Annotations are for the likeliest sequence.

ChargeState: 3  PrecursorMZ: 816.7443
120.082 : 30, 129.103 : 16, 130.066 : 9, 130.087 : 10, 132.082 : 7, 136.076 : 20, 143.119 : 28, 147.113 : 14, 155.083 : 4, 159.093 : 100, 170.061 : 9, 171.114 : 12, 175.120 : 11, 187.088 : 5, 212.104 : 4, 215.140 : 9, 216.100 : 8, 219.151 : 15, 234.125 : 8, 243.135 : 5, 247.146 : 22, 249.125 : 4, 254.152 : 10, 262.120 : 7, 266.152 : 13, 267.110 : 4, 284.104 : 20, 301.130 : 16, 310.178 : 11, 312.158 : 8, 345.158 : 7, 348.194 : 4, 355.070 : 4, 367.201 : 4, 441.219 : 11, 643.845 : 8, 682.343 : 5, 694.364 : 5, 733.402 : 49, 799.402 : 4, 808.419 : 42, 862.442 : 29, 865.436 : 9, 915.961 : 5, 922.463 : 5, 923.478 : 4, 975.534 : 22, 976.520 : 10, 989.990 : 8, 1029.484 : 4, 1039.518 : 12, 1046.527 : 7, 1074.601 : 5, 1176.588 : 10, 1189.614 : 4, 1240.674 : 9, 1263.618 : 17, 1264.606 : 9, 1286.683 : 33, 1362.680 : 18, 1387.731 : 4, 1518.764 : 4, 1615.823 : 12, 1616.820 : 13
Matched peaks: 147.11 y1; 310.18 y2; 441.22 y3; 1039.52 y8; 1176.59 y9; 1263.62 y10; 1362.68 y11; 1518.76 y13; 1615.82 y14; 808.42 y14++; 865.44 y15++; 915.96 y16++; 1046.53 y18++; 171.11 b2; 129.10 y1-H2O; 130.09 y1-NH3; 799.40 y14-H2O++; 143.12 a2; 155.08 internal-PG; 212.10 internal-NP; 215.14 internal-EI-CO; 216.10 internal-TN; 234.13 internal-NF-CO; 243.14 internal-EI; 249.13 internal-FT; 254.15 internal-PGV; 262.12 internal-NF; 301.13 internal-WN; 120.08 F immonium; 136.08 Y immonium; 159.09 W immonium; 1616.82 y14 isotope
Matches: {"GIWNFTNPGVVSHNEILEMYK": "near certain"}
Calculated monoisotopic mass: 2447.1944 Da
Precursor mass error: +6.8 ppm
Matched intensity: 57%
Bonds covered: 13 of 20
Neutral mass: 2447.211 Da
Order not fixed by the main ion series: G1-I2, N4-F5, G9-V10, N14-E18

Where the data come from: Taxon: Arabidopsis thaliana. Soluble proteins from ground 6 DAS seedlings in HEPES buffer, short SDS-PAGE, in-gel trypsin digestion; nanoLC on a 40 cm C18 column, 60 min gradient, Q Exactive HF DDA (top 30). Digestion: trypsin.